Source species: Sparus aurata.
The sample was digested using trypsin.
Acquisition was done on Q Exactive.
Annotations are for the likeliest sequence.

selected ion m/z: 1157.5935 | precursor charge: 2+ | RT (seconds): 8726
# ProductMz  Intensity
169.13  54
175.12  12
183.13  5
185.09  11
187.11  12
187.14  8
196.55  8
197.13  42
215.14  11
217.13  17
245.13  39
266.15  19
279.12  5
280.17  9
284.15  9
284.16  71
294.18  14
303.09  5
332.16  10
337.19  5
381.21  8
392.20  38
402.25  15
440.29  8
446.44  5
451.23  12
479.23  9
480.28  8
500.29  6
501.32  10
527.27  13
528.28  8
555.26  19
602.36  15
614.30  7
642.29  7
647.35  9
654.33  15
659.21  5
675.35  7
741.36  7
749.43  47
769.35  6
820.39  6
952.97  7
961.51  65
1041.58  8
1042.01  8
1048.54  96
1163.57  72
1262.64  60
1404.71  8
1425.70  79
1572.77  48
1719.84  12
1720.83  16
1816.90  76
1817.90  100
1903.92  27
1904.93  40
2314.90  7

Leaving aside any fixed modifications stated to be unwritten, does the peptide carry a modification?
None to report.

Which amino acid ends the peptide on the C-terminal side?
R (arginine).

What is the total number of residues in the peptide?
20 residues.

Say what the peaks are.
175.12 y1, 185.09 int(SP), 187.11 int(VS), 187.14 a2, 197.13 b2-18, 215.14 b2, 217.13 int(PF-28), 245.13 int(PF), 266.15 int(PVS-18), 284.16 int(PVS), 294.18 b3-18, 332.16 int(SPF), 381.21 int(PVSP), 392.20 int(PFF), 402.25 y3, 479.23 int(SPFF), 480.28 b5-18, 501.32 y4, 555.26 int(PFFY), 602.36 y5, 654.33 int(PFFYV), 675.35 int(PVSPFF), 749.43 y6, 769.35 int(PFFYVD), 961.51 y8, 1042.01 y18-17^2+, 1048.54 y9, 1163.57 y10, 1262.64 y11, 1425.70 y12, 1572.77 y13, 1719.84 y14, 1720.83 y14 isotope, 1816.90 y15, 1817.90 y15 isotope, 1903.92 y16, 1904.93 y16 isotope

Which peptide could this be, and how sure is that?
LTPVSPFFYVDSPDFTVNIR
Assignment confidence: high, 99%
Alternatives: -

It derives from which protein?
Complement C3-like (LOC115582874, A0A671YQN5), residues 243 to 262; it is shared, with other genes numbering 2.

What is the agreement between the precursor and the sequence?
Theory gives m/z 1157.5913; the error is then +1.9 ppm.